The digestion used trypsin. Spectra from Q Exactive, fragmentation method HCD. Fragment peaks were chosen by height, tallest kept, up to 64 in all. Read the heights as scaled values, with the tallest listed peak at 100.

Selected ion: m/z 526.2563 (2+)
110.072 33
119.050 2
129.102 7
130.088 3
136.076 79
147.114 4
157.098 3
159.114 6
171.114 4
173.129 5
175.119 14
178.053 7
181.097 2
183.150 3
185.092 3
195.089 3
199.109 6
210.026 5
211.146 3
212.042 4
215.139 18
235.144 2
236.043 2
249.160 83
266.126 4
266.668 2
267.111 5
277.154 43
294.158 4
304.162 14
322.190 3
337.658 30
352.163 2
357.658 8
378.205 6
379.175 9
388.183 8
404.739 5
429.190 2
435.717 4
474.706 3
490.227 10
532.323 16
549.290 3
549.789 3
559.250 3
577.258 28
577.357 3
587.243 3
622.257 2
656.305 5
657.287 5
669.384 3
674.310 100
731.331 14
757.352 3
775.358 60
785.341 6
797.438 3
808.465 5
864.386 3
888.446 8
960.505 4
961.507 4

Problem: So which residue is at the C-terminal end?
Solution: It is arginine (R).

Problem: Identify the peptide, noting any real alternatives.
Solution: YLTPSGEER (confident)

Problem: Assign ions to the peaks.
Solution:
| m/z | ion |
|---|---|
| 136.076 | imm Y |
| 157.098 | int. PS-CO |
| 171.114 | int. TP-CO |
| 175.119 | y1 |
| 181.097 | int. TP-H2O |
| 185.092 | int. PS |
| 199.109 | int. TP |
| 215.139 | int. LT |
| 249.160 | a2 |
| 277.154 | b2 |
| 304.162 | y2 |
| 337.658 | y6++ |
| 378.205 | b3 |
| 379.175 | y7-H2O++ |
| 388.183 | y7++ |
| 435.717 | y8-H2O++ |
| 490.227 | y4 |
| 559.250 | y5-H2O |
| 577.258 | y5 |
| 656.305 | y6-H2O |
| 657.287 | y6-NH3 |
| 674.310 | y6 |
| 757.352 | y7-H2O |
| 775.358 | y7 |
| 888.446 | y8 |

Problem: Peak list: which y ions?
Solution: y1, y2, y4, y5, y6, y7 and y8.

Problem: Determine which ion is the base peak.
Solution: At m/z 674.310 the ion is y6, which denotes the last 6 residues (PSGEER), charge 1+.

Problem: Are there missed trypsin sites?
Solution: None were missed.

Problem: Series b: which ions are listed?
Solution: b2 and b3.